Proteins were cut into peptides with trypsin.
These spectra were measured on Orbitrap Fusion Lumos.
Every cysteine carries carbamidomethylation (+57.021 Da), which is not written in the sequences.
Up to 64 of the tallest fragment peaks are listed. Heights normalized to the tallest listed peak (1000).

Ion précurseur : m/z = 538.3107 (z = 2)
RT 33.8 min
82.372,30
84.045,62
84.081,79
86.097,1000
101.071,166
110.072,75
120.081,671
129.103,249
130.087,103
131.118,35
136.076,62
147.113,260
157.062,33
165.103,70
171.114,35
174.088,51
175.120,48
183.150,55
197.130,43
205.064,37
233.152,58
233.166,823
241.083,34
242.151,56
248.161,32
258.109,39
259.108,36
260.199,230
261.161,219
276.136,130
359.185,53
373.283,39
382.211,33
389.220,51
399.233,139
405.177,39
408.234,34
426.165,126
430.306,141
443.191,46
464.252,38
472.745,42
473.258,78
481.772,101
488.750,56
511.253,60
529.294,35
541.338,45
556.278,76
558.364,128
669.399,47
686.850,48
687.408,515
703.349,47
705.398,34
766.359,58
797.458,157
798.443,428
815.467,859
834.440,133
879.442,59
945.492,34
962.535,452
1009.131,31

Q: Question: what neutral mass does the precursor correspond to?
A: Multiplying (m/z − 1.00728) by 2 gives a neutral mass of 1074.607 Da.

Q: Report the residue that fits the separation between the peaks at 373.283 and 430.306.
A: The peaks are 57.023 apart, matching glycine (G) with residue mass 57.021.

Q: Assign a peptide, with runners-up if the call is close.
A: IFQEQGIIK
Reliability: 99%

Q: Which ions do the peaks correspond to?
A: 84.045: imm(E-H2O), 84.081: imm(K-NH3), 86.097: imm(L/I), 101.071: imm(Q), 120.081: imm(F), 129.103: y1-H2O, 130.087: y1-NH3, 147.113: y1, 171.114: int(GI), 233.166: a2, 258.109: int(QE), 260.199: y2, 261.161: b2, 276.136: int(FQ), 373.283: y3, 389.220: b3, 399.233: y7-H2O++, 405.177: int(FQE), 408.234: y7++, 430.306: y4, 443.191: int(QEQG), 473.258: y8-NH3++, 481.772: y8++, 541.338: y5-NH3, 558.364: y5, 669.399: y6-H2O, 687.408: y6, 703.349: b6, 797.458: y7-H2O, 798.443: y7-NH3, 815.467: y7, 962.535: y8

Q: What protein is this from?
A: 8-amino-7-oxononanoate synthase (CUC04_02310, A0A1P8JMY7), residues 388 to 396 (other genes whose proteins hold it: 2).

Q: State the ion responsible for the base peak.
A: At m/z 86.097: imm(L/I), corresponding to the immonium ion of leucine or isoleucine.

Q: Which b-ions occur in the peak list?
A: b2, b3 and b6.

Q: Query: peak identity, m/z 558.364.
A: m/z 558.364: y5, the last 5 residues (QGIIK), charge 1+.